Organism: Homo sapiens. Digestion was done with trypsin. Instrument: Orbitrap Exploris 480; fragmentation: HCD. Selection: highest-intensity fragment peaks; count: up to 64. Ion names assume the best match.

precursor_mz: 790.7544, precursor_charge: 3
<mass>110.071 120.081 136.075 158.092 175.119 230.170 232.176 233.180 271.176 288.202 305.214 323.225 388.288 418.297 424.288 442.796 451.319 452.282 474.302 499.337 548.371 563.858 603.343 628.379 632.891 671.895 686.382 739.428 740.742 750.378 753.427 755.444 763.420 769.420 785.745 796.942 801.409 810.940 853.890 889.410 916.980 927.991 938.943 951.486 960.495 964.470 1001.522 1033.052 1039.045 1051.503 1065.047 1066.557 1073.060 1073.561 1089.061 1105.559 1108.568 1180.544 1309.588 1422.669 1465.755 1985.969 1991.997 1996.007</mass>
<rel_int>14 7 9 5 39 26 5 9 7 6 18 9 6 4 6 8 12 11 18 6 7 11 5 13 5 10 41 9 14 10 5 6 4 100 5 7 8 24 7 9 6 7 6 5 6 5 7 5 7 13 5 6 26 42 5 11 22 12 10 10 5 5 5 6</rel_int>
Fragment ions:
imm. F: 120.081
imm. Y: 136.075
y1-NH3+: 158.092
y1+: 175.119
y2-NH3+: 271.176
y2+: 288.202
tag ion: 305.214
a1+: 424.288
b2++: 442.796
b1+: 452.282
y4+: 474.302
b3++: 499.337
b4++: 563.858
y5+: 603.343
b5++: 628.379
b6++: 671.895
y6-CH4SO+: 686.382
y6+: 750.378
b7++: 753.427
parent-CH4SO+++: 769.420
y7-CH4SO+: 801.409
b8++: 810.940
y8-CH4SO+: 964.470
y9-CH4SO+: 1051.503
y10-CH4SO+: 1180.544
y11-CH4SO+: 1309.588
y12-CH4SO+: 1422.669
First choice: [+304.2071]-FK[+304.2071]LEESYDM[+15.9949]ESVLR (99%)
Precursor mass error: -0.9 ppm; Matched intensity: 55%; Cleavages seen: 12 of 13; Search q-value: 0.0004; Species: Homo sapiens; Observed mass: 2369.241 Da; Residues the ladder does not order: S11-V12